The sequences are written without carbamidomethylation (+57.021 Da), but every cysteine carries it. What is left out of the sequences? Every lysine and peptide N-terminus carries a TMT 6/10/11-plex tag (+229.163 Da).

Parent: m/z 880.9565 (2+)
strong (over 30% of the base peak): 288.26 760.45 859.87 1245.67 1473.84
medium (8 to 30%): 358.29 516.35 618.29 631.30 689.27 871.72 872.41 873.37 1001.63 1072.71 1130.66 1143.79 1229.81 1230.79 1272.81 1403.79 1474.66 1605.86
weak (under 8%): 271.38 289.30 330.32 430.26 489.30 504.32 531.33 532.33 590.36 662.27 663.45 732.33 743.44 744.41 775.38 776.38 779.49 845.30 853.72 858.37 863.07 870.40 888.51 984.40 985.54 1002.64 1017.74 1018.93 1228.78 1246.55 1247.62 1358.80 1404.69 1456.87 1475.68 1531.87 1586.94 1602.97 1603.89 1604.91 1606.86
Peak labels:
y2: 288.26
y4: 516.35
y5: 631.30
y7: 888.51
y9: 1072.71
y10: 1143.79
y11: 1272.81
y12: 1403.79
b1: 358.29
b2: 489.30
b3: 618.29
b4: 689.27
b8: 1130.66
b9: 1245.67
b10: 1358.80
b11: 1473.84
b12: 1586.94
y7-H2O: 870.40
b9-NH3: 1228.78
b11-NH3: 1456.87
a1: 330.32
a3: 590.36
y6 or b5: 760.45
y8 or b7: 1001.63
b9 M+1: 1246.55
y12 M+1: 1404.69
b11 M+1: 1474.66
Best match: QMEAALQEDIDLR
Probability: 99%
PTMs: only the fixed ones
Share of listed intensity explained: 69%
Bonds covered: 10 of 12
Source protein: Pyruvate:ferredoxin oxidoreductase (PAPYR_7937, A0ABQ8UEB4)
Residues: 1187-1199
Species: Paratrimastix pyriformis
Neutral mass: 1759.898 Da
Stretches of unproven order: A5-L6, Q7-E8

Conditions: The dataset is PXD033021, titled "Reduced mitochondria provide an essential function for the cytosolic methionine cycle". The sample is from Paratrimastix pyriformis. Sample details: material: cells; tmt channels: differential centrifugation subcellular fractions (LOPIT). Enzyme used for proteolysis: trypsin. How were the spectra acquired? On Orbitrap Fusion, using CID. Fragments were measured at unit resolution, so match them within 0.5 m/z.